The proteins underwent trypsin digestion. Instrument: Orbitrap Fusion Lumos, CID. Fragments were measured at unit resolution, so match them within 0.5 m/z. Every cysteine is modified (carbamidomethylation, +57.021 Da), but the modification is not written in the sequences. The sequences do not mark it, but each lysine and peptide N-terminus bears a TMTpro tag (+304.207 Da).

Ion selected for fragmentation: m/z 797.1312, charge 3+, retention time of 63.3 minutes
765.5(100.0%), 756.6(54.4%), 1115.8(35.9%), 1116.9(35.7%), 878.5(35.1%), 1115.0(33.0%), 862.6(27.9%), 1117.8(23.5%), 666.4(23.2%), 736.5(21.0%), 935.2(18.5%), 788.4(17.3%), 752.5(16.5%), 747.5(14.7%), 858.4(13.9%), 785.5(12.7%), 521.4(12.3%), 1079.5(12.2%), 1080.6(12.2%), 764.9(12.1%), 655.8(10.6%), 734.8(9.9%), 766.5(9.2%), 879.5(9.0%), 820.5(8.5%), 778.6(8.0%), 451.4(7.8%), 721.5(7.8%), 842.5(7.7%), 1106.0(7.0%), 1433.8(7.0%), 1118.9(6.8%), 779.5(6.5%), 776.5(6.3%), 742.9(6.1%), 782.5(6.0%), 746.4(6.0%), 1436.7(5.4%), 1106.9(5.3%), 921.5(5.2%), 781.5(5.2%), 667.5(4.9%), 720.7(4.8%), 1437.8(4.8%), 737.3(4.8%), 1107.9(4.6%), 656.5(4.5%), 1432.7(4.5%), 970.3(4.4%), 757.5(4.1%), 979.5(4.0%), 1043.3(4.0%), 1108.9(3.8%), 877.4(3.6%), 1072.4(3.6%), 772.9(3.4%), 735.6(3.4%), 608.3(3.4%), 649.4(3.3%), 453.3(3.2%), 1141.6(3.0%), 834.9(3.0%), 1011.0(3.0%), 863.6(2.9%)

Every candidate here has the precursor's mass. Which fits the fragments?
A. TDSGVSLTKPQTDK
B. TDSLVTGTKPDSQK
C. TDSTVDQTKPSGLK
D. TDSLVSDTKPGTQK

Final answer: B, TDSLVTGTKPDSQK. The b and y ions that match come to 8 for A, 18 for B, 5 for C and 11 for D.

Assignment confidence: firm
Assigned peaks:
mz,ion
451.4,y1
521.4,b2
608.3,b3
649.4,y3-NH3
666.4,y3
667.5,y3 iso1
721.5,b4
734.8,y8^2
747.5,b9-H2O^2
756.6,b9^2
776.5,y9-H2O^2
781.5,y4
785.5,y9^2
820.5,b5
862.6,b11^2
878.5,y5
879.5,y5 iso1
921.5,b6
935.2,y12^2
970.3,b13^2
1079.5,b8